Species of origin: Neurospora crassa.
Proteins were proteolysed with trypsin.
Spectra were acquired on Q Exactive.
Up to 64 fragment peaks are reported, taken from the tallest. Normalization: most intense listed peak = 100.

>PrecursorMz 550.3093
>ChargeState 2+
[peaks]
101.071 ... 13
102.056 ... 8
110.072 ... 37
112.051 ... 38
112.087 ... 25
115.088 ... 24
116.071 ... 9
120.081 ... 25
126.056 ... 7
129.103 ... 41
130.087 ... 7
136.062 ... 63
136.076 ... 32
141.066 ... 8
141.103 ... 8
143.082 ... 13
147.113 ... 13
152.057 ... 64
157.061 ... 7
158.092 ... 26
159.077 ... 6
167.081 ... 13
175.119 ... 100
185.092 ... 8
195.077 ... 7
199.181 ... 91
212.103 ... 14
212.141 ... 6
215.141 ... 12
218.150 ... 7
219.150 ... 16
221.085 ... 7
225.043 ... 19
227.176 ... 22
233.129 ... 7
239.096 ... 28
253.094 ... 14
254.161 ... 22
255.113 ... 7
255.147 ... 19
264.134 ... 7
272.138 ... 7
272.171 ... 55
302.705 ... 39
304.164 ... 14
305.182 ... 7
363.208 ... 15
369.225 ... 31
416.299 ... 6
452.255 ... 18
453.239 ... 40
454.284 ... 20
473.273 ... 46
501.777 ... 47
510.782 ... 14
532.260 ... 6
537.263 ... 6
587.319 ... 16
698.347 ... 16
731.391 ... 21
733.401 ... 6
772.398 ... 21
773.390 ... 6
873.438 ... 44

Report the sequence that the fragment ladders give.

Precursor m/z 550.3093 at 2+ works out to 1098.604 Da neutral mass.

y series from the C-terminal end, starting value H2O + H+ (19.018):
y1 147.113: +128.095 = K
y2 218.150: +71.037 = A
y3 305.182: +87.032 = S
y5 473.273: +168.091 = a gap that may be A + P (this step gives no order)
y6 587.319: +114.046 = N
y8 772.398: +185.079 = a gap that may be A + N, or G + Q (this step gives no order)
y9 873.438: +101.040 = T
Whole peptide (MH+) minus the last y ion: 226.17 = possibly L/I + L/I

Result: [226.17]T[185.079]N[168.091]SAK, incomplete where a mass is shown.

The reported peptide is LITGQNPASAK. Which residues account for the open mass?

226.17 Da is LI, whose residues add up to 226.168.
185.079 Da is GQ, whose residues add up to 185.080.
168.091 Da is PA, whose residues add up to 168.090.
Peptide mass: 1098.603 Da (calculated).

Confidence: 0.99
Annotated peaks: y1 (147.11), y2 (218.15), y3 (305.18), y5 (473.27), y6 (587.32), y8 (772.40), y9 (873.44), b2 (227.18), y1-H2O (129.10), y1-NH3 (130.09), y7-NH3 (698.35), a2 (199.18), imm Q (101.07)